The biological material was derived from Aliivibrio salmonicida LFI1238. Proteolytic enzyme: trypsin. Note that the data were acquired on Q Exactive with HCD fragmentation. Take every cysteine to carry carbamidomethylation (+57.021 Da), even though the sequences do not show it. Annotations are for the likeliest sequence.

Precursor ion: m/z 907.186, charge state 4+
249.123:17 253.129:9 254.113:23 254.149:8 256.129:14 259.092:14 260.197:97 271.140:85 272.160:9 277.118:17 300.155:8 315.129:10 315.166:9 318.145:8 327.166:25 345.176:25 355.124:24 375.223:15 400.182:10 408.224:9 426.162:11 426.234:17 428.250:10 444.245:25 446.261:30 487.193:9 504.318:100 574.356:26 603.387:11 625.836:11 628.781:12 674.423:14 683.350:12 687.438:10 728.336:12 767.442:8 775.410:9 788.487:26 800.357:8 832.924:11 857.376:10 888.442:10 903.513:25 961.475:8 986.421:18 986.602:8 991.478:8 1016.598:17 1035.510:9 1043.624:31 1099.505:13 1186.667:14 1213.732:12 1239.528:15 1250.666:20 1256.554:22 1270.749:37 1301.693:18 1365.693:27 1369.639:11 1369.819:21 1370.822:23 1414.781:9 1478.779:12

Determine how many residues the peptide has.
The peptide is 32 residues long.

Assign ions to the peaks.
260.197 (y2) | 375.223 (y3) | 446.261 (y4) | 574.356 (y5) | 687.438 (y6) | 788.487 (y7) | 903.513 (y8) | 1016.598 (y9) | 1250.666 (y11) | 625.836 (y11^2) | 1365.693 (y12) | 683.350 (y12^2) | 1478.779 (y13) | 775.410 (y14^2) | 832.924 (y15^2) | 961.475 (y17^2) | 271.140 (b3) | 400.182 (b4) | 1256.554 (b11) | 628.781 (b11^2) | 1369.639 (b12) | 428.250 (y4-H2O) | 1186.667 (y11-CH4SO) | 1301.693 (y12-CH4SO) | 1414.781 (y13-CH4SO) | 888.442 (y16-NH3^2) | 253.129 (b3-H2O) | 254.113 (b3-NH3) | 1239.528 (b11-NH3) | 249.123 (internal TF) | 259.092 (internal EE) | 277.118 (internal FE) | 300.155 (internal GEL) | 315.129 (internal QDA) | 315.166 (internal KAD) | 487.193 (internal HYGE)

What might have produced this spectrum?
NGVEEIQHYGELSTFEQDALDSM(+15.99)LDTLKADIK (very strong, 99%)

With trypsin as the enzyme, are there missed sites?
Number missed: 1, directly after K28.